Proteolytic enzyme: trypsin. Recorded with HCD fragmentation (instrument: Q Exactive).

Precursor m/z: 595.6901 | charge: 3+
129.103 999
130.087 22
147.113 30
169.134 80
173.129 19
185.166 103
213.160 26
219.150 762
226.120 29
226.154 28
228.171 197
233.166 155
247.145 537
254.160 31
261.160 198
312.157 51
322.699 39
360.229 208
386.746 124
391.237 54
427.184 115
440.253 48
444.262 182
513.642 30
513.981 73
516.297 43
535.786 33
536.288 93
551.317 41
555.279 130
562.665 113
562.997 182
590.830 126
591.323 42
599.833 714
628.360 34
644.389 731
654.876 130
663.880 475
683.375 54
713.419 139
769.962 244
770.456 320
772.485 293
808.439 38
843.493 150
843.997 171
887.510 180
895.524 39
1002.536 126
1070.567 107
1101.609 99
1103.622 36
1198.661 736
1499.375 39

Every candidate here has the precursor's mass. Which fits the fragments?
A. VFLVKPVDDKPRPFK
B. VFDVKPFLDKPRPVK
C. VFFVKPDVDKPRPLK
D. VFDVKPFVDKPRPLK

A fits best. Ion matches (b and y): 18 for A, 4 for B, 4 for C and 4 for D.

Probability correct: 0.99
Peak labels: y1-H2O+ = 129.103 | y1-NH3+ = 130.087 | y1+ = 147.113 | internal-LV-CO = 185.166 | internal-LV = 213.160 | a2+ = 219.150 | internal-KP = 226.154 | internal-VK = 228.171 | internal-FL-CO = 233.166 | b2+ = 247.145 | internal-PR = 254.160 | internal-FL = 261.160 | internal-PVD = 312.157 | y5++ = 322.699 | b3+ = 360.229 | y6++ = 386.746 | y3+ = 391.237 | internal-PVDD = 427.184 | internal-KPVD = 440.253 | y7++ = 444.262 | y13+++ = 513.642 | internal-PVDDK = 555.279 | y14+++ = 562.665 | y14+++ isotope = 562.997 | y10-H2O++ = 590.830 | y10-NH3++ = 591.323 | y10++ = 599.833 | y5+ = 644.389 | y11-H2O++ = 654.876 | y11++ = 663.880 | y12++ = 713.419 | y13++ = 769.962 | y6+ = 772.485 | y14++ = 843.493 | y14++ isotope = 843.997 | y7+ = 887.510 | y8+ = 1002.536 | y9+ = 1101.609 | y10+ = 1198.661